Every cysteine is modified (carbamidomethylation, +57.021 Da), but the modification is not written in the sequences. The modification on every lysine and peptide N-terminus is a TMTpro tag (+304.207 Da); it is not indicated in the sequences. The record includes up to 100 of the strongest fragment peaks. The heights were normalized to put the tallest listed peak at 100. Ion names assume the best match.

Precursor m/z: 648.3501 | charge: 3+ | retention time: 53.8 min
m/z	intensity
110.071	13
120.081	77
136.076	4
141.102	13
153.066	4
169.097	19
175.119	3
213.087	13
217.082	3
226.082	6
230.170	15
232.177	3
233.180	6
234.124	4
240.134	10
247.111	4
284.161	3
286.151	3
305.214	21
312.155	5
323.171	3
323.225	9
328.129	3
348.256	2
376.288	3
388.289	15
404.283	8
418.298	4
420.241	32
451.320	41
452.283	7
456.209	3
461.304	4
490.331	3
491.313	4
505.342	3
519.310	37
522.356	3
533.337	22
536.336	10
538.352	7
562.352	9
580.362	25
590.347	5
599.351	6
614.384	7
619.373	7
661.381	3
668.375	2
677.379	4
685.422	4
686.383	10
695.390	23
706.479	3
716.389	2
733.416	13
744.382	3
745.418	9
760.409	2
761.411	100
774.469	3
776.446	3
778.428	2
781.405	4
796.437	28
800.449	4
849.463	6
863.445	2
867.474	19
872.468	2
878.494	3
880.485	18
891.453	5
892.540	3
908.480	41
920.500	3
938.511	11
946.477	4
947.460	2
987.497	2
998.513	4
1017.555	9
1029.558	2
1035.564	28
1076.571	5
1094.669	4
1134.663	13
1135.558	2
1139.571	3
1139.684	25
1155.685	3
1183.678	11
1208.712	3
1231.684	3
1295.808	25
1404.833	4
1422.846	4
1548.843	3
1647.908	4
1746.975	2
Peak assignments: 451.320 -> y1 +K; 580.362 -> y2 +E; 695.390 -> y3 +D; 796.437 -> y4 +T; 867.474 -> y5 +A; 938.511 -> y6 +A; 1035.564 -> y7 +P; 420.241 -> b1 +D; 519.310 -> b2 +V; 761.411 -> b4 +QN; 908.480 -> b5 +F; 1076.571 -> b7 +PA; 562.352 -> y2-H2O; 677.379 -> y3-H2O; 778.428 -> y4-H2O; 849.463 -> y5-H2O; 920.500 -> y6-H2O; 1017.555 -> y7-H2O; 744.382 -> b4-NH3; 891.453 -> b5-NH3; 491.313 -> a2; 619.373 -> a3; 733.416 -> a4; 880.485 -> a5; 141.102 -> PA-CO internal; 169.097 -> PA internal; 217.082 -> TD internal; 240.134 -> PAA internal; 456.209 -> PAATD internal; 120.081 -> immonium F; 305.214 -> tag ion
Proposed peptide: DVQNFPAATDEK
Certainty: almost certain
Calculated mass: 1942.0293 Da; Error: -0.4 ppm; Matched intensity: 61%; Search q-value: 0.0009; Protein match: Protein diaphanous homolog 1 (Diaph1, F1M775); Residues: 1065-1076; Species: Rattus norvegicus; Observed mass: 1942.028 Da

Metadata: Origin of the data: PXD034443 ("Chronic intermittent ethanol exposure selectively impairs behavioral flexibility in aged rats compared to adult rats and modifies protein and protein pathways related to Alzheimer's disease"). Sample organism: Rattus norvegicus. The sample: material: hippocampus; time: young adult (8 weeks old at start); tmt mix: ethanol gavage and water gavage rats; fraction: 18. Proteolytic enzyme: trypsin. Source instrument: Q Exactive HF.